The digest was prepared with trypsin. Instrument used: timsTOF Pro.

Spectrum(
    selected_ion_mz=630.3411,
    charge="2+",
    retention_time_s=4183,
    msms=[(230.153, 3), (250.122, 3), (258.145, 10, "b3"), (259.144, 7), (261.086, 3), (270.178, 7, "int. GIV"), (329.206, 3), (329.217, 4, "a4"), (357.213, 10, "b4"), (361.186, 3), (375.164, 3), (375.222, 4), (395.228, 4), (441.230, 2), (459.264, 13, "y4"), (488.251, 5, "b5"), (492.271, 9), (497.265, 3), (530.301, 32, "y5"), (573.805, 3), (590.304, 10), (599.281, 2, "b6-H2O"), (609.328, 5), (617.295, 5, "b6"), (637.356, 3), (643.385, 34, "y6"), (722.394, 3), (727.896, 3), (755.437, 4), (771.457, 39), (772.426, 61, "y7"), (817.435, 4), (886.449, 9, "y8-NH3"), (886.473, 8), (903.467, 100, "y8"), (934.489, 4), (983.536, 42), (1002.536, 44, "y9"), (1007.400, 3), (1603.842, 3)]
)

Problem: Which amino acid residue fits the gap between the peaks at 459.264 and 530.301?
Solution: The difference is 71.037, which corresponds to alanine (A), residue mass 71.037.

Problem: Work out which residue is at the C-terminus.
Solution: Arginine [R].

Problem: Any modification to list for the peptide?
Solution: No, nothing to report.

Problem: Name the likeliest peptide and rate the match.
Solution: {"SGIVMEIANGLR": "99%"}

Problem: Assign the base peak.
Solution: m/z 903.467 corresponds to y8, i.e. the last 8 residues (MEIANGLR), charge 1+.

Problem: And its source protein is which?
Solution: Zona pellucida sperm-binding protein 2 (ZP2, Q9BH10), residues 297 to 308.

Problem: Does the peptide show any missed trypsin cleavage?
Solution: Missed cleavages: none.